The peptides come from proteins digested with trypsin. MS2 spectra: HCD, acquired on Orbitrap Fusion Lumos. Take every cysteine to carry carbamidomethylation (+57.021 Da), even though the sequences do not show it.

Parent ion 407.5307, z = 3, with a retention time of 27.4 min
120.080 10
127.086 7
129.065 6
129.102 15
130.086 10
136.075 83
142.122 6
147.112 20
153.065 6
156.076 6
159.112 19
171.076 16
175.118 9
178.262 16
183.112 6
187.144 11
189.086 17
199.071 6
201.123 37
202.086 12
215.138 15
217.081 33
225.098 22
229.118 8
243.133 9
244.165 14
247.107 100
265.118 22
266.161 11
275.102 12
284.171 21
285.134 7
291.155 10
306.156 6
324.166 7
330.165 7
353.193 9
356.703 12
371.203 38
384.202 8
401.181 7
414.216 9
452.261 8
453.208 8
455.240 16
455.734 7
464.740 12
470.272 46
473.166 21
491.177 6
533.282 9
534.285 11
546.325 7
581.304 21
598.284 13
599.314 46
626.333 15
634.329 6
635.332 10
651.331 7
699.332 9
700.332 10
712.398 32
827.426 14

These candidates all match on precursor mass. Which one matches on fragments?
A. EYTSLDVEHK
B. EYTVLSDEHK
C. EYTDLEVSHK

Answer: C
For the b and y ions, the match counts are 5 for A, 5 for B and 10 for C.

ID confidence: confident, 99%
Fragment assignments:
- y1, 147.112
- y2, 284.171
- y3, 371.203
- y4, 470.272
- y5, 599.314
- y6, 712.398
- y6++, 356.703
- y7, 827.426
- y7++, 414.216
- y8++, 464.740
- y1-H2O, 129.102
- y1-NH3, 130.086
- y2-H2O, 266.161
- y3-H2O, 353.193
- y4-H2O, 452.261
- y5-H2O, 581.304
- y5-H2O++, 291.155
- y8-H2O++, 455.734
- b2-H2O, 275.102
- b4-H2O, 491.177
- a2, 265.118
- TD-CO internal, 189.086
- TD-H2O internal, 199.071
- DL-CO internal, 201.123
- LE-CO internal, 215.138
- TD internal, 217.081
- SH internal, 225.098
- DL internal, 229.118
- LE internal, 243.133
- VSH-H2O internal, 306.156
- VSH internal, 324.166
- TDL internal, 330.165
- EVSH internal, 453.208
- immonium Y, 136.075